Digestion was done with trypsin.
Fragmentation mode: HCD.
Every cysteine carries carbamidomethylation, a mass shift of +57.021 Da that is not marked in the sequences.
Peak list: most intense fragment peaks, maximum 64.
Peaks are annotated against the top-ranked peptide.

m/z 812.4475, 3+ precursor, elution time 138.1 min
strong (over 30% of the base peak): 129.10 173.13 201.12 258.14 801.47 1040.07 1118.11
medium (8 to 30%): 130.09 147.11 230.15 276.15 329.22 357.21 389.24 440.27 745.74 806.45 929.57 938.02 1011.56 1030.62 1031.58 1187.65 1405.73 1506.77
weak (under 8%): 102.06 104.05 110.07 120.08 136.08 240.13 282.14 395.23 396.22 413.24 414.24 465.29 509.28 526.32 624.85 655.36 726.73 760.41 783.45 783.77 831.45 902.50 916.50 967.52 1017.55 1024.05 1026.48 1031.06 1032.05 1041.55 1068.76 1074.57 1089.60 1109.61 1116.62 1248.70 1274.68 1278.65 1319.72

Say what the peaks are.
imm E 102.06
imm M 104.05
imm F 120.08
y(1)-H2O 129.10
y(1)-NH3 130.09
y(1) 147.11
a(2) 173.13
b(2) 201.12
a(3) 230.15
b(3)-H2O 240.13
b(3) 258.14
y(2) 276.15
a(4) 329.22
b(4) 357.21
y(3) 389.24
b(5)-H2O 396.22
internal PTTI 413.24
b(5) 414.24
y(8) 2+ 465.29
b(10) 2+ 509.28
internal PTTII 526.32
y(11) 2+ 624.85
y(20) 3+ 726.73
y(21) 3+ 745.74
y(7) 801.47
p-H2O 3+ 806.45
y(16) 2+ 902.50
y(8) 929.57
y(17) 2+ 938.02
b(19) 2+ 967.52
y(18) 2+ 1011.56
b(10) 1017.55
b(20) 2+ 1024.05
y(9) 1030.62
y(19)-H2O 2+ 1031.06
y(19) 2+ 1040.07
y(20) 2+ 1089.60
y(21)-NH3 2+ 1109.61
b(11) 1116.62
y(21) 2+ 1118.11
b(12) 1187.65
b(13) 1274.68
y(12) 1319.72
b(14) 1405.73
b(15) 1506.77

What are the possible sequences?
SLGVGFATRQVASMTKPTTIIEK - high